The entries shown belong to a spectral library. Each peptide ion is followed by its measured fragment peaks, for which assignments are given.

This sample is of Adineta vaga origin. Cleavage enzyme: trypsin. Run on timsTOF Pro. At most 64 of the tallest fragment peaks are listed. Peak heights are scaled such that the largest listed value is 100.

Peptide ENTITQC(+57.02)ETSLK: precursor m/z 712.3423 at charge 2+
226.08 (int. 4) b2-H2O
264.10 (int. 3)
281.13 (int. 12)
299.14 (int. 8)
301.12 (int. 3)
309.12 (int. 9)
327.13 (int. 17) b3-H2O
345.14 (int. 20) b3
347.23 (int. 7) y3
351.17 (int. 6)
394.21 (int. 14)
395.20 (int. 7)
412.22 (int. 5)
413.21 (int. 3)
422.20 (int. 3)
428.18 (int. 3)
430.23 (int. 5) a4
440.22 (int. 10) b4-H2O
448.28 (int. 10) y4
458.22 (int. 3) b4
459.23 (int. 3)
505.24 (int. 3)
523.26 (int. 4)
524.25 (int. 3)
541.26 (int. 14) b5-H2O
541.30 (int. 3)
559.31 (int. 3) y5-H2O
560.28 (int. 3)
563.25 (int. 3)
573.23 (int. 3)
574.28 (int. 3)
577.33 (int. 11) y5
581.79 (int. 7) y10-H2O^2
582.30 (int. 9) y10-H2O^2 isotope
626.30 (int. 4)
629.78 (int. 3)
643.31 (int. 3)
652.30 (int. 3)
668.30 (int. 3)
669.32 (int. 4) b6-H2O
684.34 (int. 3)
685.33 (int. 3)
694.33 (int. 7)
703.35 (int. 19)
703.85 (int. 19)
704.34 (int. 6)
707.27 (int. 3)
720.35 (int. 4)
737.35 (int. 35) y6
785.33 (int. 3)
798.42 (int. 3)
799.44 (int. 4)
800.45 (int. 7)
812.47 (int. 4)
847.40 (int. 3) y7-H2O
848.39 (int. 11) y7-NH3
865.41 (int. 38) y7
867.40 (int. 7)
948.45 (int. 4) y8-H2O
949.44 (int. 7) y8-NH3
966.46 (int. 100) y8
1079.54 (int. 17) y9
1082.43 (int. 3)
1180.59 (int. 15) y10
Conf.: 99%